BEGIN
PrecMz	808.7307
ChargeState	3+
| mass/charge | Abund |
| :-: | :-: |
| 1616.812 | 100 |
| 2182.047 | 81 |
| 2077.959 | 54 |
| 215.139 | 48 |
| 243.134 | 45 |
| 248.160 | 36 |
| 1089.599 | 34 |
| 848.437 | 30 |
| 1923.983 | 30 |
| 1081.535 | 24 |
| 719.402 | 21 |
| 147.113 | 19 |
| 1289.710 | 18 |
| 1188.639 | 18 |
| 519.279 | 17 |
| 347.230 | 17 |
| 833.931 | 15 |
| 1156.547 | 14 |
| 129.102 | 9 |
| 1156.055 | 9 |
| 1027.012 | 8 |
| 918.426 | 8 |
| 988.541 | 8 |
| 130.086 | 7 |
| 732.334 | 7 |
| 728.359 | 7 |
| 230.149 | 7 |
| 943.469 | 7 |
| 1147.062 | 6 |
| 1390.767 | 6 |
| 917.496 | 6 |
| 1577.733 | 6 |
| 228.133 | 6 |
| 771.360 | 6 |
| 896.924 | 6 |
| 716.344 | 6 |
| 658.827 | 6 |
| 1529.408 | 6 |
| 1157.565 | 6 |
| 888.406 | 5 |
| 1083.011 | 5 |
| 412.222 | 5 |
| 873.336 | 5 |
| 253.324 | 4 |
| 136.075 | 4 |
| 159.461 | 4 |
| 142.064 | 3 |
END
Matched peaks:
* 147.113 = y1 +K
* 248.160 = y2 +T
* 347.230 = y3 +V
* 519.279 = y5 +GD
* 719.402 = y7 +SI
* 848.437 = y8 +E
* 833.931 = y14²⁺
* 1923.983 = y16 +QE
* 1027.012 = y17²⁺ +E
* 2182.047 = y18 +E
* 1156.055 = y19²⁺ +E
* 243.134 = b2 +LE
* 732.334 = b11²⁺
* 896.924 = b14²⁺ +LES
* 2077.959 = b17 +IGD
* 129.102 = y1-H2O
* 130.086 = y1-NH3
* 230.149 = y2-H2O
* 1083.011 = y18-NH3²⁺
* 1147.062 = y19-H2O²⁺
* 888.406 = b14-NH3²⁺
* 215.139 = a2
* 136.075 = imm Y
* 1156.547 = y19²⁺ M+1
Leading candidate: LEEEQEKREEYLESIGDVTK [secure, 99%]
Elemental formula: C103H166N26O41
Error: -0.0 ppm
Intensity explained: 63%
Backbone bonds with an ion: 13 of 19
Protein match: Nuclear speckle splicing regulatory protein 1 (LOC113496540, A0A7E5VTX4)
Residues: 151-170
Neutral mass: 2423.170 Da
Stretches of unproven order: Q5-E6, K7-Y11, G16-D17

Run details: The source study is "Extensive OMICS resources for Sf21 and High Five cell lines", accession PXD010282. Organisms in this study: Spodoptera frugiperda and Trichoplusia ni. The sample: strain: High Five; material: cells; extract: tryptic peptides, high pH reversed-phase prefractionated; method: MaxQuant Andromeda peak list, HCD FTMS. Digestion of the proteins employed trypsin. The peak lists were processed by MaxQuant, which moves fragments of known charge to their 1+ m/z.